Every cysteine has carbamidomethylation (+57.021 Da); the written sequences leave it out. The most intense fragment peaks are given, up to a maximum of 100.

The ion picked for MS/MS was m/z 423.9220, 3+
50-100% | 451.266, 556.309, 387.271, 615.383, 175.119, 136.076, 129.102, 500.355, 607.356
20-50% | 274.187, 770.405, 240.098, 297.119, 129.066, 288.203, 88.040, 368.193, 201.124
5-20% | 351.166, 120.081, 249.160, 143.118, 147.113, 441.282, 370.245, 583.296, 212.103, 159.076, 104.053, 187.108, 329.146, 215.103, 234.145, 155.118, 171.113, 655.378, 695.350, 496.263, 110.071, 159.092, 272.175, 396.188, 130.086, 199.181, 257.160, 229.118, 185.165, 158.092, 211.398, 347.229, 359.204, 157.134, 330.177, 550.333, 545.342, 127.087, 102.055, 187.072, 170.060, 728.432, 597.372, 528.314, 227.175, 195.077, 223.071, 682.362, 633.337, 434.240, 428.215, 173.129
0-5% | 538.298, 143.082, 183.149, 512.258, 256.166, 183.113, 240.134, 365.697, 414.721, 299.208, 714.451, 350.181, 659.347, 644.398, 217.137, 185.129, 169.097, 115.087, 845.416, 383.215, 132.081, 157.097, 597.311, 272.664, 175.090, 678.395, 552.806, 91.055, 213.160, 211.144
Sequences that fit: {"KVAAADVDLLVR": "99%"}
Calculated mass: 1268.7452 Da
Bonds covered: 9 of 11
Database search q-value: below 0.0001
Measured neutral mass: 1268.744 Da
Residues whose order the peaks leave open: K1-A3
Peak labels:
175.119 → y1
274.187 → y2
387.271 → y3
500.355 → y4
615.383 → y5
714.451 → y6
299.208 → b3
370.245 → b4
441.282 → b5
556.309 → b6
655.378 → b7
770.405 → b8
158.092 → y1-17
257.160 → y2-17
597.372 → y5-18
211.144 → b2-17
538.298 → b6-18
528.314 → a6
329.146 → int AAAD
88.040 → D immonium

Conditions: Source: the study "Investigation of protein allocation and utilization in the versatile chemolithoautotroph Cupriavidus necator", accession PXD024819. Sample origin: Cupriavidus necator H16. Sample conditions: strain: H16 (DSM 428); genome: GCA_000009285.2; material: whole cells; setting: chemostat steady state; medium: minimal medium, ammonium limitation (fructose carbon source); dilution rate: 0.20 per hour. Proteolysis: trypsin. Measured on Q Exactive HF (HCD).